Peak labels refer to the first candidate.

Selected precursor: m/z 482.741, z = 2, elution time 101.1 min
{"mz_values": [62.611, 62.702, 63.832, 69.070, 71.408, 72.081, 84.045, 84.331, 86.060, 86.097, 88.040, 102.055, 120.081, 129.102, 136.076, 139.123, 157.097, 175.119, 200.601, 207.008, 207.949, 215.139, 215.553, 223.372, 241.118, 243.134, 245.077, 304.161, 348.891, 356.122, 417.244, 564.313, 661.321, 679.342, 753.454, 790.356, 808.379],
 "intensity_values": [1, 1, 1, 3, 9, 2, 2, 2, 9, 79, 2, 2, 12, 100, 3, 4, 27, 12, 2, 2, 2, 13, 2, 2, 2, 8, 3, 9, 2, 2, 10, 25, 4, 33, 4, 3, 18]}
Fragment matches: 175.119 y1 +R; 304.161 y2 +E; 417.244 y3 +L; 564.313 y4 +F; 679.342 y5 +D; 808.379 y6 +E; 157.097 b1 +(+43.01)-I; 661.321 b5; 790.356 b6 +E; 129.102 a1; 215.139 int(LE-CO); 243.134 int(LE); 245.077 int(ED); 84.045 Imm-E-H2O; 86.097 Imm-L/I; 88.040 Imm-D; 102.055 Imm-E; 120.081 Imm-F
Peptide call: (+43.01)-IEDFLER - 90%
Molecular formula: C42H65N11O15
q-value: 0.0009
Taxon: Homo sapiens
Measured neutral mass: 963.467 Da

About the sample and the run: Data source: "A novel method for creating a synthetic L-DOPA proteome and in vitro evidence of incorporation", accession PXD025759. Sample source (organism): Homo sapiens. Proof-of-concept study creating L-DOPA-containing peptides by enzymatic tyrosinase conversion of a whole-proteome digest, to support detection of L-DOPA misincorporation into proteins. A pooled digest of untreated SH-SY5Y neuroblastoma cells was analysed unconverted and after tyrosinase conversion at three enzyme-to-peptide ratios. Sample details: strain: SH-SY5Y; material: cell lysate tryptic digest (pooled, untreated cells); treatment: tyrosinase conversion; dose: tyrosinase:peptide 10:1. The peptides result from digestion with trypsin. For these measurements the instrument was Q Exactive.